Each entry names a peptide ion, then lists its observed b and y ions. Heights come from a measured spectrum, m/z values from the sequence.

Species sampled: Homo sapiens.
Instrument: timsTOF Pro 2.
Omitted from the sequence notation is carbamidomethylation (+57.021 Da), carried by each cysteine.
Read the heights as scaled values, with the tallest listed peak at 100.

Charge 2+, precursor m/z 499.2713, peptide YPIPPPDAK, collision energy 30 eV
261.123 ... 5 (b2)
374.207 ... 42 (b3)
430.230 ... 35 (y4)
527.282 ... 11 (y5)
624.335 ... 100 (y6)
737.419 ... 16 (y7)
780.393 ... 4 (b7)

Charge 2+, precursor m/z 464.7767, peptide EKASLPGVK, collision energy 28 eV
258.145 ... 17 (b2)
303.203 ... 21 (y3)
329.182 ... 43 (b3)
400.255 ... 100 (y4)
416.214 ... 11 (b4)
513.340 ... 19 (y5)
600.372 ... 28 (y6)
626.351 ... 5 (b6)
671.409 ... 61 (y7)
683.372 ... 5 (b7)

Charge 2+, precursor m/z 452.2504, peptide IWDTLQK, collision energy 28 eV
275.171 ... 16 (y2)
388.255 ... 21 (y3)
489.303 ... 65 (y4)
516.245 ... 76 (b4)
604.330 ... 100 (y5)
790.409 ... 50 (y6)

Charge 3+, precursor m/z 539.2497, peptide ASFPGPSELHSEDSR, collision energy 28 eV
262.151 ... 17 (y2)
365.659 ... 19 (y6++)
377.178 ... 27 (y3)
422.201 ... 7 (y7++)
506.221 ... 12 (y4)
530.239 ... 25 (y9++)
578.765 ... 34 (y10++)
593.253 ... 19 (y5)
607.276 ... 92 (y11++)
655.802 ... 100 (y12++)
730.311 ... 12 (y6)
773.346 ... 11 (b8)
843.396 ... 42 (y7)
972.438 ... 26 (y8)
1059.470 ... 5 (y9)
1213.544 ... 7 (y11)

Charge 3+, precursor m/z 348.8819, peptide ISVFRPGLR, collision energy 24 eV
288.203 ... 68 (y2)
373.227 ... 27 (y6++)
422.761 ... 39 (y7++)
442.277 ... 100 (y4)
466.277 ... 83 (y8++)
598.378 ... 11 (y5)
757.436 ... 36 (b7)

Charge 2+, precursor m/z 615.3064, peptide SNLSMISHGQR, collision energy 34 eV
315.166 ... 100 (b3)
360.199 ... 98 (y3)
584.290 ... 55 (y5)
697.374 ... 52 (y6)
828.414 ... 98 (y7)
915.447 ... 29 (y8)

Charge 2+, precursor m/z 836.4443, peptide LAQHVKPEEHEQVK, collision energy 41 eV
450.246 ... 41 (b4)
503.282 ... 17 (y4)
549.314 ... 49 (b5)
769.384 ... 95 (y6)
903.505 ... 100 (b8)
995.479 ... 16 (y8)
1032.547 ... 43 (b9)
1123.574 ... 17 (y9)
1222.643 ... 36 (y10)

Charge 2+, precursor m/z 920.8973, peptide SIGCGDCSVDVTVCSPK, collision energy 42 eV
201.123 ... 69 (b2)
244.166 ... 72 (y2)
258.145 ... 42 (b3)
331.198 ... 10 (y3)
418.175 ... 100 (b4)
491.228 ... 52 (y4)
590.224 ... 10 (b6)
590.297 ... 9 (y5)
691.344 ... 65 (y6)
837.287 ... 25 (b8)
905.440 ... 55 (y8)
1004.508 ... 9 (y9)
1091.540 ... 10 (y10)
1366.598 ... 23 (y12)
1423.619 ... 29 (y13)
1640.671 ... 11 (y15)